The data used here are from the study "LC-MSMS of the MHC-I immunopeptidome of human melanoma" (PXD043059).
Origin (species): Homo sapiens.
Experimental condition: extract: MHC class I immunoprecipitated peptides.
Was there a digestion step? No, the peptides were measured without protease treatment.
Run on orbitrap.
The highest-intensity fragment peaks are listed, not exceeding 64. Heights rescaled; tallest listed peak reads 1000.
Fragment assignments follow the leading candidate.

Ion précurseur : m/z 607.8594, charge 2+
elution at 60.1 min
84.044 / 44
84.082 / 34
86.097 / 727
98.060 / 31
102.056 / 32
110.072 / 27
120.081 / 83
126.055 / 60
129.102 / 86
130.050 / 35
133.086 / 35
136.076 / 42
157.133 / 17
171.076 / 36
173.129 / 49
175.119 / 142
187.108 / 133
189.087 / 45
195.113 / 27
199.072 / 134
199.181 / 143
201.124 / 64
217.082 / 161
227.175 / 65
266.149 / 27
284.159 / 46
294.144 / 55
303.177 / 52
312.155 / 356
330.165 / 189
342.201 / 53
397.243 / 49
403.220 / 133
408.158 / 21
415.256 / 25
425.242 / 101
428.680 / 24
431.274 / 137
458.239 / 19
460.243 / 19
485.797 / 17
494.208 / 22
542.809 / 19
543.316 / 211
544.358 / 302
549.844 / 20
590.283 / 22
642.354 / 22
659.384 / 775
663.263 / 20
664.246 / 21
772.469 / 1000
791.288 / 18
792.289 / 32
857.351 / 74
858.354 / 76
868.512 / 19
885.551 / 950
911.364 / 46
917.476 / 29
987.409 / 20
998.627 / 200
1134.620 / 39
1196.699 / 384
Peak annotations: 84.044 is immonium E-H2O | 84.082 is immonium K-NH3 | 86.097 is immonium L/I | 102.056 is a1 | 173.129 is internal SI-CO | 175.119 is y1 | 189.087 is a2 | 199.072 is b2-H2O | 199.181 is internal IL-CO | 201.124 is internal SI | 217.082 is b2 | 227.175 is internal IL | 303.177 is y2 | 312.155 is b3-H2O | 330.165 is b3 | 342.201 is internal LLD | 425.242 is b4-H2O | 431.274 is y3 | 544.358 is y4 | 642.354 is y5-NH3 | 659.384 is y5 | 772.469 is y6 | 885.551 is y7
Call: ESILLDIKQR
Reliability: secure
Competing matches: none
Modified residues: none
Calculated mass: 1213.7030 Da
Precursor mass error: +1.0 ppm
Share of listed intensity explained: 71%
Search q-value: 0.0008
Source protein: Serine protease FAM111A (FAM111A, Q96PZ2)
Protein's organism: Homo sapiens
Observed mass: 1213.704 Da